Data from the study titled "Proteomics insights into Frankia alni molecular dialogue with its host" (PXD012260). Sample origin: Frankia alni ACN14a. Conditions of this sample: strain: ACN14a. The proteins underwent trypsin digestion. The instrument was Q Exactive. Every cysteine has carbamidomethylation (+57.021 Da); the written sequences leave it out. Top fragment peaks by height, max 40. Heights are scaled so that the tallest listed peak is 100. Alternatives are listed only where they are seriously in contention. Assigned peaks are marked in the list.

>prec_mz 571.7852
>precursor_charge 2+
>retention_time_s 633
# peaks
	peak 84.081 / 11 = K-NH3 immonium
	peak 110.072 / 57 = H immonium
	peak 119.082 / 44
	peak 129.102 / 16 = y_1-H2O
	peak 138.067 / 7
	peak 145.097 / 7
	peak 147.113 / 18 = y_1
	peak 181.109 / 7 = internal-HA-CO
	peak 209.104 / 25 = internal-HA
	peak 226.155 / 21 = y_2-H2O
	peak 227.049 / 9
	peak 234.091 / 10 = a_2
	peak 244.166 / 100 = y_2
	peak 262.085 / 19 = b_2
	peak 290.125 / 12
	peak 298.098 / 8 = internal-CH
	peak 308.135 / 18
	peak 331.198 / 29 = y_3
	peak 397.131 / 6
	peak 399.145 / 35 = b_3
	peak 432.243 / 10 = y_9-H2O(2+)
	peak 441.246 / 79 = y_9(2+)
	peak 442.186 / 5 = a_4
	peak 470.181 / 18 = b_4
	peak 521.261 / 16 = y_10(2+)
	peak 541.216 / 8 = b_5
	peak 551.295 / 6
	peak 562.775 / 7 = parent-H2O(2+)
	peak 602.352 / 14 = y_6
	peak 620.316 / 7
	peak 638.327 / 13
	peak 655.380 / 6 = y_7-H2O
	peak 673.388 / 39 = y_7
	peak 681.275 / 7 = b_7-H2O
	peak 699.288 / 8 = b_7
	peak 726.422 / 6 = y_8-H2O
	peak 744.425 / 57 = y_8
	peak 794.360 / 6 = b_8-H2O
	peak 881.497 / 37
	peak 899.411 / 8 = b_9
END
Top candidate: TCHAAGTLSPK
Assignment confidence: almost certain
Modified residues: only the fixed ones | Chemical formula: C47H79N15O16S | Error: +0.7 ppm | Cleavages seen: 9 of 10 | Protein: Leucine-binding protein domain-containing protein (FRAAL5631, Q0RE48) | Precursor neutral mass: 1141.556 Da